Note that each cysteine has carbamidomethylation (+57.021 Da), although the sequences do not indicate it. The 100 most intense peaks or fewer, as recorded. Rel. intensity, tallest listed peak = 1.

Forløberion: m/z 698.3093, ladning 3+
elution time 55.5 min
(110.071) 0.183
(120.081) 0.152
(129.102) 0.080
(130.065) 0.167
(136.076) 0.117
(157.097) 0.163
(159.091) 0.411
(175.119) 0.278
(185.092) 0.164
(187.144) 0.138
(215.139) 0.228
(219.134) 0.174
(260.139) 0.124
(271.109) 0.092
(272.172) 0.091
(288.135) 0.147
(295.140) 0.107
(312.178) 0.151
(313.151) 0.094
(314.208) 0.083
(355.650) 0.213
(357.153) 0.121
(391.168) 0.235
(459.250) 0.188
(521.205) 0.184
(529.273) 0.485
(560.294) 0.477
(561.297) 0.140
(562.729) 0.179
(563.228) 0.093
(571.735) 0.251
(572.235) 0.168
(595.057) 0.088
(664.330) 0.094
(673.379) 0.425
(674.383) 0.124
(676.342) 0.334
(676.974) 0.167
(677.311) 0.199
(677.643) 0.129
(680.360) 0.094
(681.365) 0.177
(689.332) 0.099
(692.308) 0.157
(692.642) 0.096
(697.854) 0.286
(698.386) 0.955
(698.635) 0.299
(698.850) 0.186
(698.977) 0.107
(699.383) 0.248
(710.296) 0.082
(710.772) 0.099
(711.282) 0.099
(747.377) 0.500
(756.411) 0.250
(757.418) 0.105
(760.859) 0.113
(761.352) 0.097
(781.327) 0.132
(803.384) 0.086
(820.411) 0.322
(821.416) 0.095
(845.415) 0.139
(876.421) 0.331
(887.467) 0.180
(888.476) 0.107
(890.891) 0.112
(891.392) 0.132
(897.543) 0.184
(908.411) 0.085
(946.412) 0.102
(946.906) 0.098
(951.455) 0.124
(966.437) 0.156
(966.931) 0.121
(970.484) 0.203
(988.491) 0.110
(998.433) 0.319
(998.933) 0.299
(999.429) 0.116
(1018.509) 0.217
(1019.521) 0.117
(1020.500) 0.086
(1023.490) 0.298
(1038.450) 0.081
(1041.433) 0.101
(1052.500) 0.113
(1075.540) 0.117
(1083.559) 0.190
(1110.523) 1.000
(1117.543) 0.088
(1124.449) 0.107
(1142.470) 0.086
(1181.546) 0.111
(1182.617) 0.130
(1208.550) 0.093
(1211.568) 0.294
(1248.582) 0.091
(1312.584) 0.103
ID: PSQMEHAMETMM[+15.9949]LTFHR, 75% / PSQMEHAMETM[+15.9949]MLTFHR, 25%
Positional isomers that this scan does not fully resolve.
Species: Mus musculus
Neutral mass: 2091.906 Da
Assigned peaks for the first candidate:
110.071 imm H
120.081 imm F
157.097 a2
175.119 y1
185.092 b2
295.140 b3-H2O
312.178 y2
313.151 b3
355.650 b6 2+
391.168 b7 2+
459.250 y3
521.205 b9 2+
560.294 y4
561.297 y4 13C
562.729 b10-H2O 2+
563.228 b10-H2O 2+ 13C
571.735 b10 2+
572.235 b10 2+ 13C
673.379 y5
674.383 y5 13C
676.974 precursor-CH4SO 3+
677.311 precursor-CH4SO 3+ 13C
677.643 precursor-CH4SO 3+ 13C2
692.308 y11 2+
710.296 b6
710.772 b12 2+
756.411 y6-CH4SO
757.418 y6-CH4SO 13C
781.327 b7
803.384 y6-NH3
820.411 y6
821.416 y6 13C
890.891 y14 2+
891.392 y14 2+ 13C
946.412 y15-NH3 2+
946.906 y15-NH3 2+ 13C
951.455 y7
966.437 y16-CH4SO 2+
966.931 y16-CH4SO 2+ 13C
998.433 y16 2+
998.933 y16 2+ 13C
999.429 y16 2+ 13C2
1052.500 y8
1117.543 y9-CH4SO
1124.449 b10-H2O
1142.470 b10
1181.546 y9
1248.582 y10-CH4SO
1312.584 y10

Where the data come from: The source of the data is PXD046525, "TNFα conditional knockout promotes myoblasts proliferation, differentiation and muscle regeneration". The sample was obtained from Mus musculus. The sample: material: primary myoblasts; genotype: floxed control (Tnf flox); time: 2 days differentiation; extract: nuclear protein fraction. The protease here was trypsin. Mass spectrometer: Orbitrap Exploris 480. Fragmentation method: HCD.